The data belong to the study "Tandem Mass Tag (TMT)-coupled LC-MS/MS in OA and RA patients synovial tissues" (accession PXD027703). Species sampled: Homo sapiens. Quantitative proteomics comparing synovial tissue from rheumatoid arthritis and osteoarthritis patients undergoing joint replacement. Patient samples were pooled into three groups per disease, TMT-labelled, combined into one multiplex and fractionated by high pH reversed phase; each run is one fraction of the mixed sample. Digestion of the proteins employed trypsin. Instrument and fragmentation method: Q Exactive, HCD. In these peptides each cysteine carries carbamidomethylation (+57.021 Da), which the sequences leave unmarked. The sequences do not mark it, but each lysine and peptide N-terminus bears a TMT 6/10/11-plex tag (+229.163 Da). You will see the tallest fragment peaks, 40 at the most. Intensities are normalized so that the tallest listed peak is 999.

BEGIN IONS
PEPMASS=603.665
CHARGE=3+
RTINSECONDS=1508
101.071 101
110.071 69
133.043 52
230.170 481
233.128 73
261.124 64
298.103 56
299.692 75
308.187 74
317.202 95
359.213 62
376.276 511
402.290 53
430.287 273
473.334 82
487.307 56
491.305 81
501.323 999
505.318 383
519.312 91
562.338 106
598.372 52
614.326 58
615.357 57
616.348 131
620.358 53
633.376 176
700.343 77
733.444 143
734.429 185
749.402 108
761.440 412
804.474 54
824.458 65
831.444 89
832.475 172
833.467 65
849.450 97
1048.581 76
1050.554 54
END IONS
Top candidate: SLAPYAQDTQEK
Confidence: 99%
Modified residues: only the fixed ones
Formula: C74[13C]8H131N17[15N]2O26
Calculated mass: 1807.9722 Da
Explained intensity: 79%
Backbone bonds with an ion: 11 of 11
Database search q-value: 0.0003
Protein match: Apolipoprotein A-IV (APOA4, P06727)
Location: 222-233
Protein's organism: Homo sapiens
Order not shown by the fragments: none
Peak identities:
376.276 → y1 +K
505.318 → y2 +E
633.376 → y3 +Q
734.429 → y4 +T
849.450 → y5 +D
317.202 → b1 +S
430.287 → b2 +L
501.323 → b3 +A
598.372 → b4 +P
761.440 → b5 +Y
832.475 → b6 +A
487.307 → y2-H2O
616.348 → y3-NH3
308.187 → y3-H2O(2+)
831.444 → y5-H2O
402.290 → a2
473.334 → a3
733.444 → a5
233.128 → PY-CO internal
261.124 → PY internal
101.071 → imm(Q)
230.170 → whole tag